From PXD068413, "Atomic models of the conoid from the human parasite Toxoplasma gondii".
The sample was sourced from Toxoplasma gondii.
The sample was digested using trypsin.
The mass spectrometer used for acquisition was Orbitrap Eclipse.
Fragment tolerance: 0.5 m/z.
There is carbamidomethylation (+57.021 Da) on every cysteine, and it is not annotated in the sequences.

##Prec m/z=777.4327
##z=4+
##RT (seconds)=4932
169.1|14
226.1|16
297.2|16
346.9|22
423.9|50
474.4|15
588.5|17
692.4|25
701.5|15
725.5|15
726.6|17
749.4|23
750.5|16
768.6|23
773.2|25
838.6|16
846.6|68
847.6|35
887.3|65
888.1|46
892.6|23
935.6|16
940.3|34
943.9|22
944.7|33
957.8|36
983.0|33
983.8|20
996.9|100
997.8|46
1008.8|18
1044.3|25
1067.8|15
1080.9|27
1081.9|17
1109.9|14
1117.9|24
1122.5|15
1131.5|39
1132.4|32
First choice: SLDRPPILLSTPTRPSFLPATPGPGVYTR
Estimated confidence: 90%
Modified residues: none
Formula: C142H228N38O40
Precursor error: +1.3 ppm
Share of listed intensity explained: 52%
Backbone bonds with an ion: 11 of 28
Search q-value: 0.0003
From protein: Uncharacterized protein (TGME49_223780, S8GEN9)
Protein positions: 423-451
Observed mass: 3105.702 Da
Ions assigned: y6++ at 346.9, y8++ at 423.9, y9++ at 474.4, y6 at 692.4, y20+++ at 701.5, y7 at 749.4, p-H2O++++ at 773.2, b24+++ at 838.6, y8 at 846.6, y8 iso1 at 847.6, b8 at 892.6, b17++ at 940.3, b27+++ at 944.7, y18++ at 957.8, b18++ at 996.9, b20++ at 1080.9, b21++ at 1131.5